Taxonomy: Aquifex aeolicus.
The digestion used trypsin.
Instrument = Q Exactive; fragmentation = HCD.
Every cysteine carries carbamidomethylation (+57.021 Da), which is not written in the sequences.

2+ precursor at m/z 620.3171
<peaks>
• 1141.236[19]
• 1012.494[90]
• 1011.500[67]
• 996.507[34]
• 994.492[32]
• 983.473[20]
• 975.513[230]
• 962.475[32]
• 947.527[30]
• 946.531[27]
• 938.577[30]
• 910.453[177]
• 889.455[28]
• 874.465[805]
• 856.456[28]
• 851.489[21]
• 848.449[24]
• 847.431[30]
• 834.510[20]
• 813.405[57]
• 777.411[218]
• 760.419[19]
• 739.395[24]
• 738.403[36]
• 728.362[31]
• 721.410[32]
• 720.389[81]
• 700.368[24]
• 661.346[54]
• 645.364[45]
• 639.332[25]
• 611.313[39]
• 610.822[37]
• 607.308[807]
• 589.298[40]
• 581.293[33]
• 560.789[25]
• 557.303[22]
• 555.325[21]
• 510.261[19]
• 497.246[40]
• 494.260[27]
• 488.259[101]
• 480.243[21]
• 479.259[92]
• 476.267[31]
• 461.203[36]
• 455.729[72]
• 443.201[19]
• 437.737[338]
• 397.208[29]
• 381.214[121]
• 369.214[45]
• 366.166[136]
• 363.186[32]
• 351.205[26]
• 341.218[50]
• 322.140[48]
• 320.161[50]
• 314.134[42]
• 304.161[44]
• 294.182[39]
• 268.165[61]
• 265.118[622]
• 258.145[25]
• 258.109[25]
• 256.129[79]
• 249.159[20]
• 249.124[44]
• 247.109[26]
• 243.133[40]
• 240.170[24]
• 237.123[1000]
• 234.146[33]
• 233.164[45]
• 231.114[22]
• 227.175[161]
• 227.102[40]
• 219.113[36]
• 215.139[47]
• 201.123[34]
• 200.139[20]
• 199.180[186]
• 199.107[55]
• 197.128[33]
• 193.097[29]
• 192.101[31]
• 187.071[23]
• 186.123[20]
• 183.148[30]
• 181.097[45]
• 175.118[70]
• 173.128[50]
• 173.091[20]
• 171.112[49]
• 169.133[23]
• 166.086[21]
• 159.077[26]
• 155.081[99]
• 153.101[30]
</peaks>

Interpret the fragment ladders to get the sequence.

Precursor neutral mass is 1238.620 Da (m/z 620.3171, charge state 2+).

y series, reading in from the C-terminus, initial value water plus a proton (19.018):
y2 294.182: +275.164 = a gap that could be F + K
y3 381.214: +87.032 = S
y4 510.261: +129.047 = E
y5 607.308: +97.047 = P
y6 720.389: +113.081 = L/I
y7 777.411: +57.022 = G
y8 874.465: +97.054 = P
y9 975.513: +101.048 = T
MH+ exceeds the last y ion by 264.11, corresponding to a gap that could be T + Y

b ladder as read from the N-terminus, with a proton (1.007) as the base:
b2 265.118: +264.111 = a gap that could be T + Y
b3 366.166: +101.048 = T

These singly charged ions give only part of the sequence: {264.111}TPGLPES{275.164}. Mass does not tell L from I, so L stands for either.

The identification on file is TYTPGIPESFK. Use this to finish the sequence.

TY accounts for the 264.111 gap (calc. 264.111).
FK accounts for the 275.164 gap (calc. 275.163).
Its calculated mass is 1238.618 Da, and the precursor gives 1238.620.

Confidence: 99%
Annotated peaks:
294.18 → y2
381.21 → y3
510.26 → y4
607.31 → y5
304.16 → y5^2
720.39 → y6
777.41 → y7
874.47 → y8
437.74 → y8^2
975.51 → y9
488.26 → y9^2
265.12 → b2
366.17 → b3
589.30 → y5-H2O
856.46 → y8-H2O
479.26 → y9-H2O^2
560.79 → y10-H2O^2
247.11 → b2-H2O
237.12 → a2
611.31 → precursor-H2O^2
155.08 → internal-PG
171.11 → internal-GI
181.10 → internal-TP-H2O
199.11 → internal-TP
227.10 → internal-PE
256.13 → internal-TPG
268.17 → internal-PGI
314.13 → internal-PES
369.21 → internal-TPGI
397.21 → internal-GIPE
461.20 → internal-PESF
494.26 → internal-PGIPE
581.29 → internal-PGIPES